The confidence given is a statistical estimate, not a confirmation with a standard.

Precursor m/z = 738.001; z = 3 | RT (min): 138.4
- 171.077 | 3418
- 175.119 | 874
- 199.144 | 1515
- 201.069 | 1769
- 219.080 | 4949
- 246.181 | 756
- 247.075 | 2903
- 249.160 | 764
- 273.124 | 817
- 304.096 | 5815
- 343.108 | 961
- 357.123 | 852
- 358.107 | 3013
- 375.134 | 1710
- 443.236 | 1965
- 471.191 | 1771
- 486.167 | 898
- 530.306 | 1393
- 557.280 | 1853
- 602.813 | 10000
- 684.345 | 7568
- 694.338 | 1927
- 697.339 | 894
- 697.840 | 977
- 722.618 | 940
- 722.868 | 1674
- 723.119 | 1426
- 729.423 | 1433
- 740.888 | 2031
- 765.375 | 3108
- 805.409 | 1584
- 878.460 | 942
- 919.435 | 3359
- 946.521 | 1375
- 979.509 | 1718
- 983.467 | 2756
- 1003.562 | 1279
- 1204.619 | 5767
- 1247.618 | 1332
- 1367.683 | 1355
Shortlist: {"DMGAC(+125.05)EIYPQTIAHNPNGR": "very high, 99%"}
Mods: N-ethylmaleimide on C5
Elemental formula: C93H142N28O31S2
Monoisotopic mass: 2210.9837 Da
Intensity explained: 75%
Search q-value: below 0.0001
Source protein: Coatomer subunit beta' (beta'COP, O62621)
Species: Drosophila melanogaster
Order not fixed by the main ion series: D1-M2, P9-Q10, P16-G18
Peak labels:
m/z 175.119: y1
m/z 443.236: y4
m/z 557.280: y5
m/z 694.338: y6
m/z 765.375: y7
m/z 878.460: y8
m/z 979.509: y9
m/z 1204.619: y11
m/z 602.813: y11++
m/z 1367.683: y12
m/z 684.345: y12++
m/z 740.888: y13++
m/z 805.409: y14++
m/z 919.435: y15++
m/z 983.467: y17++
m/z 247.075: b2
m/z 304.096: b3
m/z 375.134: b4
m/z 357.123: b4-H2O
m/z 219.080: a2
m/z 358.107: int(C(+125.05)E)
m/z 471.191: int(C(+125.05)EI)
m/z 486.167: int(GAC(+125.05)E)

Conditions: The sample under study is from Drosophila melanogaster. The digestion used trypsin. The measurements used Q Exactive Plus as the mass spectrometer and HCD for fragmentation.